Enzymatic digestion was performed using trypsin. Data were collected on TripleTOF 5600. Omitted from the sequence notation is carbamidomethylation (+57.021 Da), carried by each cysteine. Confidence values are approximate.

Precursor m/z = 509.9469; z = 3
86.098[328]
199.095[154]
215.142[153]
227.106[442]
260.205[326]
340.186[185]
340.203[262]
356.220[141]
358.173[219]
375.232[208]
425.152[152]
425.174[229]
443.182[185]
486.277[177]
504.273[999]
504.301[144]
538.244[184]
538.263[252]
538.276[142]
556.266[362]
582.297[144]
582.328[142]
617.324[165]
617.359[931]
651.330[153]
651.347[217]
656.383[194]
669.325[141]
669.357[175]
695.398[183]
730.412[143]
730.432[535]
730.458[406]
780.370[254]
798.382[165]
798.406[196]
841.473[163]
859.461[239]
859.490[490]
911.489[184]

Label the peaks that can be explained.
mz,ion
260.205,y2
375.232,y3
504.273,y4
617.359,y5
730.432,y6
859.490,y7
656.383,y11++
443.182,b4
556.266,b5
669.357,b6
798.382,b7
911.489,b8
841.473,y7-H2O
425.174,b4-H2O
538.263,b5-H2O
651.330,b6-H2O
227.106,int(PE)
356.220,int(ELL)
86.098,imm L/I

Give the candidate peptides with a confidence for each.
ESPELLELIEDLK
Confidence: 99%

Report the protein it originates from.
Something about silencing protein 10 (UTP3, Q9NQZ2), residues 222 to 234.

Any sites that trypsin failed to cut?
It has none.

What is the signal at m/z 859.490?
m/z 859.490 is labelled y7, which refers to the last 7 residues (ELIEDLK), charge 1+.

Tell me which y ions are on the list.
y2, y3, y4, y5, y6, y7 and y11.